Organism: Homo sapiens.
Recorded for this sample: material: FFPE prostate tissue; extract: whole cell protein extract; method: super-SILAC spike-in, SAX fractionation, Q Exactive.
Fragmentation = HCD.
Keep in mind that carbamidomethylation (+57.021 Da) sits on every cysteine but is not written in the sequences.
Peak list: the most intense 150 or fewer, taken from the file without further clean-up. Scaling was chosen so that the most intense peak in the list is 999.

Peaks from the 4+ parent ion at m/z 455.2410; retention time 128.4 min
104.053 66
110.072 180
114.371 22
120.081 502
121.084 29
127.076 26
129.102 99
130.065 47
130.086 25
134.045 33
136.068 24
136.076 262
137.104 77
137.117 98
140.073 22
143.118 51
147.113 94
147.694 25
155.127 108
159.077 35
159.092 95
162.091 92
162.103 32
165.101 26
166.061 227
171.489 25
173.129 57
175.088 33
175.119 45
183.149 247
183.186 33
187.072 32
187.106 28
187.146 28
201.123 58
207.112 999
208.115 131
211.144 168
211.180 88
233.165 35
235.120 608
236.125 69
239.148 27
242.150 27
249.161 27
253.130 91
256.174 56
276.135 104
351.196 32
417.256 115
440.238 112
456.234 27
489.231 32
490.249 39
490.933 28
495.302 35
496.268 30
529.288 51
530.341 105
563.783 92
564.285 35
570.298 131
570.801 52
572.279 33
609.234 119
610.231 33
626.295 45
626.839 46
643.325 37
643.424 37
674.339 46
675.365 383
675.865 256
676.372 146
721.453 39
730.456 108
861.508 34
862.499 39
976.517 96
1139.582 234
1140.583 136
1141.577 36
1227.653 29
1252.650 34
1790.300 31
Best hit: SFPHPLYDMSLLKNR, probability 99%
Mods: none
Formula: C83H128N22O22S
Monoisotopic mass: 1816.9294 Da
Precursor error: +3.0 ppm
Intensity explained: 65%
Cleavages seen: 10 of 14
Species: Homo sapiens
Residues whose order the peaks leave open: S1-P3, D8-M9, K13-N14
Peak labels: 175.119 y1, 417.256 y3, 530.341 y4, 643.424 y5, 730.456 y6, 976.517 y8, 1139.582 y9, 570.298 y9^2+, 626.839 y10^2+, 675.365 y11^2+, 496.268 y12^3+, 207.112 a2, 173.129 int SL-CO, 183.149 int PL-CO, 201.123 int SL, 211.144 int PL, 235.120 int PH, 489.231 int PLYD, 104.053 immonium M, 110.072 immonium H, 120.081 immonium F, 136.076 immonium Y, 121.084 immonium F 13C, 208.115 a2 13C, 236.125 int PH 13C, 570.801 y9^2+ 13C, 675.865 y11^2+ 13C, 676.372 y11^2+ 13C2, 1140.583 y9 13C, 1141.577 y9 13C2